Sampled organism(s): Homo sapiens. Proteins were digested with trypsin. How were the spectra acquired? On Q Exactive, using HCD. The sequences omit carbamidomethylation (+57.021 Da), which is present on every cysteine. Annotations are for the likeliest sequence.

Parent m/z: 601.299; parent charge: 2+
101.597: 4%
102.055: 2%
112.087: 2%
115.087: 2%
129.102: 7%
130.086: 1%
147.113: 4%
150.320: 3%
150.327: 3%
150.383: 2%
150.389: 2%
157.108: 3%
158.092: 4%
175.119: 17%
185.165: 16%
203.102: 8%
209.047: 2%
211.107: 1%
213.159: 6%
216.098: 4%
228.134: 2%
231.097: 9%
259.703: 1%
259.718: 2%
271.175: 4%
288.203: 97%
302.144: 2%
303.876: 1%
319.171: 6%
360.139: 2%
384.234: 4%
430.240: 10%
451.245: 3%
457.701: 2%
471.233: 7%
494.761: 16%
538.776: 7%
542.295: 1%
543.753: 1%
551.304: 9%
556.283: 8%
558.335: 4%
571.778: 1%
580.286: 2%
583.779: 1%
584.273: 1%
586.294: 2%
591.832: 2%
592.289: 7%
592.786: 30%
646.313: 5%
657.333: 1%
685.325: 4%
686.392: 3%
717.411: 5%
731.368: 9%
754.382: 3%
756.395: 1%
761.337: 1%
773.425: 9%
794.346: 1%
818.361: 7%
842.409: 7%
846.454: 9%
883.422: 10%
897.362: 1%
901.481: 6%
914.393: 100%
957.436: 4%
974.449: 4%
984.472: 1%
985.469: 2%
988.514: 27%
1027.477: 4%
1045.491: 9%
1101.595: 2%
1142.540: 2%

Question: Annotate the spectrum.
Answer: 175.119 [y(1) +R] | 288.203 [y(2) +I] | 646.313 [y(5) +END] | 761.337 [y(6) +D] | 818.361 [y(7) +G] | 228.134 [b(2) +VQ] | 384.234 [b(3) +R] | 556.283 [b(5) +GD] | 685.325 [b(6) +E] | 914.393 [b(8) +ND] | 457.701 [b(8)++] | 1027.477 [b(9) +I] | 157.108 [y(1)-H2O] | 158.092 [y(1)-NH3] | 271.175 [y(2)-NH3] | 957.436 [y(8)-NH3] | 211.107 [b(2)-NH3] | 897.362 [b(8)-NH3] | 657.333 [a(6)] | 592.289 [p-H2O++] | 592.786 [p-NH3++] | 102.055 [imm(E)] | 112.087 [imm(R-NH3)]

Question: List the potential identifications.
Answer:
1. VQRGDENDIR: very high

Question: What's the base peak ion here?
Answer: Assignment for m/z 914.393: b(8), i.e. the first 8 residues (VQRGDEND), charge 1+.

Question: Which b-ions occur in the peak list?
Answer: b2, b3, b5, b6, b8 and b9.

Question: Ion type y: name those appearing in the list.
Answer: y1, y2, y5, y6 and y7.

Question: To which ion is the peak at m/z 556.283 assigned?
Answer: Assignment for m/z 556.283: b(5), i.e. the first 5 residues (VQRGD), charge 1+.